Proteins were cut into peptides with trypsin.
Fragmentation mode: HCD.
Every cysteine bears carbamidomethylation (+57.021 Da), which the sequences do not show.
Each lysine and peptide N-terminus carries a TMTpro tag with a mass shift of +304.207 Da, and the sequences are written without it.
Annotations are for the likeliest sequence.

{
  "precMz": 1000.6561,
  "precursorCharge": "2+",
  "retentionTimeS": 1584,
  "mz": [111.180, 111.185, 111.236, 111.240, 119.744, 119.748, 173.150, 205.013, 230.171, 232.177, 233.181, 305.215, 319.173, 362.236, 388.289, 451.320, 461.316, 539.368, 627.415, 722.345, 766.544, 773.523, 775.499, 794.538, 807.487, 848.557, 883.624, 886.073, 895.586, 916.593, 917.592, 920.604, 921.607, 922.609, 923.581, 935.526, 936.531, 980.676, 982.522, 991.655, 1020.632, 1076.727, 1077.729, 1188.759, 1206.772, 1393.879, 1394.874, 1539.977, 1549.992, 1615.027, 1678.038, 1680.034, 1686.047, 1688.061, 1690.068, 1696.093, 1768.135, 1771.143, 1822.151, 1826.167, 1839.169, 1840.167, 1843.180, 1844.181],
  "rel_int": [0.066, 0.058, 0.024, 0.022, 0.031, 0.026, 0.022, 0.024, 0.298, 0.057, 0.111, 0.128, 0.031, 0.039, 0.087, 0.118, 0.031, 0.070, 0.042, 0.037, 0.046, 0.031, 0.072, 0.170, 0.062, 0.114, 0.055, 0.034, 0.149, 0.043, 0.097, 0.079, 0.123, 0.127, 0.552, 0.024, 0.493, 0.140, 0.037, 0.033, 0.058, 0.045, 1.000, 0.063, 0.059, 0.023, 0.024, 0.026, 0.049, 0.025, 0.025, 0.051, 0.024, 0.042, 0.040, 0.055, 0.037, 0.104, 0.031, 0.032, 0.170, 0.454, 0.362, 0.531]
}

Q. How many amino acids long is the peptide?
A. Peptide length = 7 residues.

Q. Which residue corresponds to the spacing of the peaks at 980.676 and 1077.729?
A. The gap equals 97.053 and corresponds to proline (P), which has a residue mass of 97.053.

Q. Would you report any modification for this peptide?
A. No modifications to list.

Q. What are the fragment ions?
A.
451.32 → y_1 +K
883.62 → y_2 +K
980.68 → y_3 +P
1077.73 → y_4 +P
539.37 → y_4 2+
1206.77 → y_5 +E
362.24 → b_1 +G
794.54 → b_2 +K
923.58 → b_3 +E
1020.63 → b_4 +P
1549.99 → b_6 +PK
775.50 → b_6 2+
1188.76 → y_5-H2O
766.54 → a_2
895.59 → a_3
991.66 → precursor-H2O 2+
627.42 → int(PPK)
305.22 → tag ion

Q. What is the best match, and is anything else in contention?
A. GKEPPKK
Estimated confidence: 0.99

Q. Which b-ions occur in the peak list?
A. b1, b2, b3, b4 and b6.

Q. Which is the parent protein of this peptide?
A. Heterogeneous nuclear ribonucleoprotein D-like (HNRNPDL, O14979, Homo sapiens), residues 228 to 234.